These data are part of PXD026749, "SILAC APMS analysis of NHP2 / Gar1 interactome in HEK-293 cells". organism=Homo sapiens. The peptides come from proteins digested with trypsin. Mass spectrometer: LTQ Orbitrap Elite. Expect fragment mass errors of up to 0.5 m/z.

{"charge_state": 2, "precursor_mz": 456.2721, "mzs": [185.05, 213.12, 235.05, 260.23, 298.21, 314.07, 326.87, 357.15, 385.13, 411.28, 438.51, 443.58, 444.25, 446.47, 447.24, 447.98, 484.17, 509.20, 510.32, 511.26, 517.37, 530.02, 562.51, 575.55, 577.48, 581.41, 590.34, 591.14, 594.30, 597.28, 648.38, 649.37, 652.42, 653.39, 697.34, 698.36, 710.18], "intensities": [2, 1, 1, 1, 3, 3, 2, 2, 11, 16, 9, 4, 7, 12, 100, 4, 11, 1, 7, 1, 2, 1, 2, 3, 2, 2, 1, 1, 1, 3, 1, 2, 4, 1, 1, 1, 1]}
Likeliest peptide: QMAAVLLR[+10.0083] (prob. 99%)
Measured neutral mass: 910.530 Da
Order not fixed by the main ion series: Q1-M2
Fragment ions:
y1: 185.05
y2: 298.21
b3-NH3: 314.07
y6^2+: 326.87
b4-NH3: 385.13
y3: 411.28
precursor-H2O^2+: 447.24
b5-NH3: 484.17
y4: 510.32
y4 isotope: 511.26
y5: 581.41
b6-NH3: 597.28
y6: 652.42
y6 isotope: 653.39